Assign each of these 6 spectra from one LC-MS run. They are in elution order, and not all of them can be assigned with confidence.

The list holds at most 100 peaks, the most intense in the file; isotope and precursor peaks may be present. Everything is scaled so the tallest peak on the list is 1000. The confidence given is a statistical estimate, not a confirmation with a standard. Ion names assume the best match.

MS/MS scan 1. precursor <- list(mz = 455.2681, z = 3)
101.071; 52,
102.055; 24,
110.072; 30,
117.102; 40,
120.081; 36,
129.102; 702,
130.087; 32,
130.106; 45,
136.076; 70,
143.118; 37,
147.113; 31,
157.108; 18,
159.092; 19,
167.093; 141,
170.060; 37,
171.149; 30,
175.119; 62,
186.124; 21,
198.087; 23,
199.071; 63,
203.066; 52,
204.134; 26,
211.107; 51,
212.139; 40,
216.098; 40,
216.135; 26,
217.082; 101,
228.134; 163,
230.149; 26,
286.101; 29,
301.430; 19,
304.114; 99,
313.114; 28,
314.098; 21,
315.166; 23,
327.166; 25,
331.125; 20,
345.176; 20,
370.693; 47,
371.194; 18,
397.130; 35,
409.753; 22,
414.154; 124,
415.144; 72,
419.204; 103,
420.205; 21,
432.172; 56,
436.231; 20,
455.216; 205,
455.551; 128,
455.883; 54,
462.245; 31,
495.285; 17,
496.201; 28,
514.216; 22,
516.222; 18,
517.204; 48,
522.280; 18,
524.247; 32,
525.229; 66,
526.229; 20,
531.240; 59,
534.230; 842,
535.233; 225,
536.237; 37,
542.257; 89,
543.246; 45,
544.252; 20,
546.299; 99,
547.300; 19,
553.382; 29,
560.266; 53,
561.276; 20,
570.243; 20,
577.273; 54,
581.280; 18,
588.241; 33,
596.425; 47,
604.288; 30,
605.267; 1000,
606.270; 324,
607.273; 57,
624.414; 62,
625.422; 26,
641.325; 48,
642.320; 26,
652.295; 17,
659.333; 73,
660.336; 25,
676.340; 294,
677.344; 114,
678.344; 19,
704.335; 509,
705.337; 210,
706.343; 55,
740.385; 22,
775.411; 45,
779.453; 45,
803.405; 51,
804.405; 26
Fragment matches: 175.119 (y1); 546.299 (y5); 740.385 (y6); 370.693 (y6++); 553.382 (b5); 624.414 (b6); 409.753 (b7++); 495.285 (b9++); 157.108 (y1-H2O); 120.081 (b2-NH3++); 596.425 (a6); 110.072 (imm(H)); 371.194 (y6++ 13C); 547.300 (y5 13C); 625.422 (b6 13C)
Candidate sequences:
#1 RVLIAAH(+57.02)GNSLR (prob. 0.40)

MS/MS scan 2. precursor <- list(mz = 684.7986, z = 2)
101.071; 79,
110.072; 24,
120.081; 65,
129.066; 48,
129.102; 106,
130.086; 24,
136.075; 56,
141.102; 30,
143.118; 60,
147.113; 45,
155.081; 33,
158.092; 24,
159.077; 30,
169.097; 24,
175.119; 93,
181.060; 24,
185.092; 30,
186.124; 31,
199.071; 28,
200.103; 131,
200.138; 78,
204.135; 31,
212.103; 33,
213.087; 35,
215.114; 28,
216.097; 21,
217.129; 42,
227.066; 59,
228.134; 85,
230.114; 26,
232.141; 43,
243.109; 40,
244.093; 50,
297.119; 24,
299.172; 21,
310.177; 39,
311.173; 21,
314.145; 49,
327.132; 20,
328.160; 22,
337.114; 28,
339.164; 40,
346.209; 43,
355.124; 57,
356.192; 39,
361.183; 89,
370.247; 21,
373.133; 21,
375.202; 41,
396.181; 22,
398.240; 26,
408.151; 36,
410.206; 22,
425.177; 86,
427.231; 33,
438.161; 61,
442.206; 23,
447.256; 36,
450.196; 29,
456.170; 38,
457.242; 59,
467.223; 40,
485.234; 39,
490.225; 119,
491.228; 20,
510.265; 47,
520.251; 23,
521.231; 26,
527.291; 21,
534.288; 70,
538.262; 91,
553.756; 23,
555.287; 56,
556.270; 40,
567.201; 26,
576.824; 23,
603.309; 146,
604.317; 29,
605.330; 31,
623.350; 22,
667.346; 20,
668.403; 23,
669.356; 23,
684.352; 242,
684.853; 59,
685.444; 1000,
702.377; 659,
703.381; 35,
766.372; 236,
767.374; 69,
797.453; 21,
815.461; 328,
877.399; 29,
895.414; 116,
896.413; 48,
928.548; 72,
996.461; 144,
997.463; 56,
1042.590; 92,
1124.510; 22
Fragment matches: 175.119 (y1); 361.183 (y2); 490.225 (y3); 603.309 (y4); 766.372 (y5); 895.414 (y6); 996.461 (y7); 1124.510 (y8); 373.133 (b3); 158.092 (y1-NH3); 877.399 (y6-H2O); 553.756 (y8-H2O++); 227.066 (b2-H2O); 355.124 (b3-H2O); 456.170 (b4-H2O); 101.071 (imm(Q)); 136.075 (imm(Y)); 491.228 (y3 13C); 604.317 (y4 13C); 767.374 (y5 13C); 896.413 (y6 13C); 997.463 (y7 13C)
Candidate sequences:
#1 EDQTEYLEE(+57.02)R (prob. 0.75)

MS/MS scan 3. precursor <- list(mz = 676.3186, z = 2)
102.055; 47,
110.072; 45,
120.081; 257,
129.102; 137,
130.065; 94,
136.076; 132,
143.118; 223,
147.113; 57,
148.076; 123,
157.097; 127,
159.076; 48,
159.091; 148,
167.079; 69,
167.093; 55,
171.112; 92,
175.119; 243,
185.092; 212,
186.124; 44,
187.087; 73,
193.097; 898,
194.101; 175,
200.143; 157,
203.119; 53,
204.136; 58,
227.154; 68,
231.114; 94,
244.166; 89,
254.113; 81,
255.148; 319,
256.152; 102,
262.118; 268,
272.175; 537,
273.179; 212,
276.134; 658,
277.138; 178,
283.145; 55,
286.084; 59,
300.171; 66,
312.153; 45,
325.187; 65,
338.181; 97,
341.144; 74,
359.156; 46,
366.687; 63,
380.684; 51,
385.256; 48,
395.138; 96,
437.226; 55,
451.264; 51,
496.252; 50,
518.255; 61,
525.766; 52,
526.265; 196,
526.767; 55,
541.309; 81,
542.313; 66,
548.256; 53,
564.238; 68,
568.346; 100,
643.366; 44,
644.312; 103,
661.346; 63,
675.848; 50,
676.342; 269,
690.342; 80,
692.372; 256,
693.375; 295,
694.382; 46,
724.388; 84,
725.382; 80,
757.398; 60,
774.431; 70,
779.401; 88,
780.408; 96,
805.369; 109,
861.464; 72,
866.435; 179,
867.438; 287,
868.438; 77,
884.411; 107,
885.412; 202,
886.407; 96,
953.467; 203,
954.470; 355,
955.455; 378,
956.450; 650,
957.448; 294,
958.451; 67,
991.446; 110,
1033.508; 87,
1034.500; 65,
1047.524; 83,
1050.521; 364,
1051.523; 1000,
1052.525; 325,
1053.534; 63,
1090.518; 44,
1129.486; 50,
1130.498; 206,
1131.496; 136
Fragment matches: 147.113 (y1); 518.255 (y4); 690.342 (y6); 805.369 (y7); 991.446 (y8); 1090.518 (y9); 262.118 (b2); 129.102 (y1-H2O); 120.081 (imm(F)); 159.091 (imm(W))
Candidate sequences:
#1 FNVWDTAGQE(+57.02)K (prob. 0.40)

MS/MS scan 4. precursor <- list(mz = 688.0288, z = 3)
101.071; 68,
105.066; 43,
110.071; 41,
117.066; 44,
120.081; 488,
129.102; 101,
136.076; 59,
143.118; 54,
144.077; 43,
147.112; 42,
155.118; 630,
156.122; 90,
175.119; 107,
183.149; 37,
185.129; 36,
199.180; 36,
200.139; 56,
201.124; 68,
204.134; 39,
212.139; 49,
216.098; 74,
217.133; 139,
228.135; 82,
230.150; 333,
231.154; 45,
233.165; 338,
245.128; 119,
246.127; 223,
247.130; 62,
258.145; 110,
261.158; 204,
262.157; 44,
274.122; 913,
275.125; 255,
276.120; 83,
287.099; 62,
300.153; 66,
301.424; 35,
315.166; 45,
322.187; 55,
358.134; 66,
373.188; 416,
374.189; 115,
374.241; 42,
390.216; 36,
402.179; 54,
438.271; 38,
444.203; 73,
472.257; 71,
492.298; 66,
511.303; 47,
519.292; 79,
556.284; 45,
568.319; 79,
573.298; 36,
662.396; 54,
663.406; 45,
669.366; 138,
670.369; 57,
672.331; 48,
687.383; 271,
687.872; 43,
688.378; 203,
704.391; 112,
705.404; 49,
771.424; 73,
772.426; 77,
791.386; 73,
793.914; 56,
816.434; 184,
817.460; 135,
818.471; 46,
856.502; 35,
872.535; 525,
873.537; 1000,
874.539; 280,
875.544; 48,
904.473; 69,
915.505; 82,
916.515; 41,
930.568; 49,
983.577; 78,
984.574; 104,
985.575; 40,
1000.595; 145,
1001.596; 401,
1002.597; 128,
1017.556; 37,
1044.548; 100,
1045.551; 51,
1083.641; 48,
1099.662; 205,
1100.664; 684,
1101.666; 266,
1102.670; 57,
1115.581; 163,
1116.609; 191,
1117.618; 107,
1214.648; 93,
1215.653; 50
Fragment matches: 147.112 (y1); 204.134 (y2); 511.303 (y4); 568.319 (y5); 669.366 (y6); 816.434 (y7); 915.505 (y8); 1044.548 (y9); 1115.581 (y10); 1214.648 (y11); 793.914 (y14++); 261.158 (b2); 573.298 (b5); 129.102 (y1-H2O); 233.165 (a2); 101.071 (imm(Q)); 110.071 (imm(H)); 120.081 (imm(F)); 670.369 (y6 13C); 916.515 (y8 13C); 1045.551 (y9 13C); 1215.653 (y11 13C)
Candidate sequences:
#1 FLSQPFQVAEVFTGH(+57.02)LGK (prob. 0.55)

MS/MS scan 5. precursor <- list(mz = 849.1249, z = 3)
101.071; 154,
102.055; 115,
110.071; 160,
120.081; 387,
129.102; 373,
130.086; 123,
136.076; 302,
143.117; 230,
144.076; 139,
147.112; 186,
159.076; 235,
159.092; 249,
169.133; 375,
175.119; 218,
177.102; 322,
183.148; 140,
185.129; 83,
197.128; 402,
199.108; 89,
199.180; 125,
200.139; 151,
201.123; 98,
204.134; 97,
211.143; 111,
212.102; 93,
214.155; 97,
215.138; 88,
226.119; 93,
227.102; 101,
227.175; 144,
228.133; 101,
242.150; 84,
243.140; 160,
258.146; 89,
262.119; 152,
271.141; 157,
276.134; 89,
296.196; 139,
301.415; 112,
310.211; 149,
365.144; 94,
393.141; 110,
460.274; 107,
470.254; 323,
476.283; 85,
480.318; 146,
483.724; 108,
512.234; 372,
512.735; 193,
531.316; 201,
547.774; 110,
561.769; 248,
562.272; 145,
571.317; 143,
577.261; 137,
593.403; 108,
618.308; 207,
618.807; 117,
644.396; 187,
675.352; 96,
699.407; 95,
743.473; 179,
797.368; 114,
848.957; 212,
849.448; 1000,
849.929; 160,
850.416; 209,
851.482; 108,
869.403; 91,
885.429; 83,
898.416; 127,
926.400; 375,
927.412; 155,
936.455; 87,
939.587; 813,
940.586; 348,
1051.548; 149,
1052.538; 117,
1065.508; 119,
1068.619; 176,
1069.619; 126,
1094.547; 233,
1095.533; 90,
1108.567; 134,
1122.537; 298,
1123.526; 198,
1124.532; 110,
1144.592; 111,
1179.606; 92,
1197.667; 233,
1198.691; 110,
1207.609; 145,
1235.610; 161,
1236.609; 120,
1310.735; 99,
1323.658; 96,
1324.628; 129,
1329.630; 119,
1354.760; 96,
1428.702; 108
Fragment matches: 147.112 (y1); 460.274 (y4); 531.316 (y5); 644.396 (y6); 743.473 (y7); 939.587 (y9); 1068.619 (y10); 1197.667 (y11); 1310.735 (y12); 797.368 (b6); 926.400 (b7); 512.234 (b8++); 1122.537 (b9); 561.769 (b9++); 1235.610 (b10); 618.308 (b10++); 129.102 (y1-H2O); 130.086 (y1-NH3); 258.146 (y2-H2O); 101.071 (a1); 898.416 (a7); 296.196 (PVV internal); 310.211 (PVL internal); 480.318 (PVVLA internal); 593.403 (PVVLAL internal); 102.055 (imm(E)); 159.092 (imm(W)); 512.735 (b8++ 13C); 562.272 (b9++ 13C); 618.807 (b10++ 13C); 927.412 (b7 13C); 940.586 (y9 13C); 1069.619 (y10 13C); 1236.609 (b10 13C)
Candidate sequences:
#1 (+57.02)-AWRDPNEPVLLEEPVVLALAEK (prob. 0.50)
#2 AWRD(+57.02)PNEPVLLEEPVVLALAEK (prob. 0.20)

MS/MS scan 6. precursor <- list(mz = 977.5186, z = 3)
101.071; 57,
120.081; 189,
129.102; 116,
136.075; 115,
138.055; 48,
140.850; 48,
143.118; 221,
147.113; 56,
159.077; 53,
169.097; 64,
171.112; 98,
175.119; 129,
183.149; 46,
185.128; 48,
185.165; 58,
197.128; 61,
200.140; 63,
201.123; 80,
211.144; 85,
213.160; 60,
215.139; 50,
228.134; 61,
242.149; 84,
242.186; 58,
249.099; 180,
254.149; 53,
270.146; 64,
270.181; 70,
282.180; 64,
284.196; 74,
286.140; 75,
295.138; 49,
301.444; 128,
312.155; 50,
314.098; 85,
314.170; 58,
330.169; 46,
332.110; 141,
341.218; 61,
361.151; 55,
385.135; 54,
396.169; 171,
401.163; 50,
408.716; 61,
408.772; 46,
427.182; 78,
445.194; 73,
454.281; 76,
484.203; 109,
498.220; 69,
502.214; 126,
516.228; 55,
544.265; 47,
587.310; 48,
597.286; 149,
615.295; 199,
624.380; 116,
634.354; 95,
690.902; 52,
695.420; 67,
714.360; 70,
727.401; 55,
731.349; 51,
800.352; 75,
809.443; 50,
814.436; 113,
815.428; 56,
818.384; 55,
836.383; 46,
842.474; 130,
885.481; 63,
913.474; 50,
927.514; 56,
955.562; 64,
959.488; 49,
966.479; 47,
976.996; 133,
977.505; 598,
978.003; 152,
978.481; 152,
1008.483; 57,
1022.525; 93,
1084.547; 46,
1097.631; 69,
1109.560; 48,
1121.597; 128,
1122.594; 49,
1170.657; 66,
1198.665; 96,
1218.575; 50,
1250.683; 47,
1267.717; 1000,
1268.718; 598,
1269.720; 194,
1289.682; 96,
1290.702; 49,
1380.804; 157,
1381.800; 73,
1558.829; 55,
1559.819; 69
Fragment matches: 147.113 (y1); 454.281 (y4); 624.380 (y6); 695.420 (y7); 842.474 (y8); 955.562 (y9); 1170.657 (y11); 1267.717 (y12); 634.354 (y12++); 1380.804 (y13); 690.902 (y13++); 171.112 (b2); 286.140 (b3); 401.163 (b4); 502.214 (b5); 615.295 (b6); 714.360 (b7); 129.102 (y1-H2O); 1250.683 (y12-NH3); 484.203 (b5-H2O); 597.286 (b6-H2O); 809.443 (b8-H2O); 143.118 (a2); 242.149 (AGL internal); 314.098 (DDT-H2O internal); 332.110 (DDT internal); 361.151 (SC(+57.02)L internal); 445.194 (DDTI internal); 101.071 (imm(Q)); 120.081 (imm(F)); 1268.718 (y12 13C); 1269.720 (y12 13C2); 1381.800 (y13 13C)
Candidate sequences:
#1 AVDDTIVLSSSTSC(+57.02)LLPSQLFAGLAHVK with an M+1 precursor (prob. 0.99)
Elemental formula: C129H213N33O42S
Theoretical neutral mass: 2928.5267 Da
Taxon: Equus caballus

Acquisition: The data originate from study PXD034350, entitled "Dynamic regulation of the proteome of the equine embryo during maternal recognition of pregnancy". The sample was sourced from Equus caballus. Embryo samples concentrated on 10K Amicon filters, short SDS-PAGE, in-gel reduction, alkylation, LysC and trypsin digestion; nano-LC on a 50 cm C18 EasySpray column coupled to a Q Exactive HF-X, data-dependent acquisition, MaxQuant analysis. Recorded for this sample: material: embryo (conceptus). The proteins had been digested by trypsin. Method used for fragmentation: HCD.